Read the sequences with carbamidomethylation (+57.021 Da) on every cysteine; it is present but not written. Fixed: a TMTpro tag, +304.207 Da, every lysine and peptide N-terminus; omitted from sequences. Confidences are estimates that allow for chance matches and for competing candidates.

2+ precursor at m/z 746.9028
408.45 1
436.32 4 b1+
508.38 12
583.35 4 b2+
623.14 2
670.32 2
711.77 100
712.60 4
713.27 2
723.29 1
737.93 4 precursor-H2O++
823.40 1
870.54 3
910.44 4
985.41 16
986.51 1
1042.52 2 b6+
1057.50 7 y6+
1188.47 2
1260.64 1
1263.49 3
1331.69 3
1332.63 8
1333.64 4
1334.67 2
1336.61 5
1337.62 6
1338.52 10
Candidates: {"MFESENK": "fairly high"}
Mods: only the fixed ones | Chemical formula: C53[13C]14H107N11[15N]4O20S | Backbone bonds with an ion: 3 of 6 | Species: Mus musculus

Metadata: The biological material was derived from Mus musculus. Recorded for this sample: material: retina; mixed conditions: nine mouse strains at 4, 12 and 18 months, both sexes, plus pooled carrier channel. Proteins were proteolysed with trypsin. Precursors were fragmented using CID; instrument: Orbitrap Eclipse. Fragment tolerance: 0.5 m/z.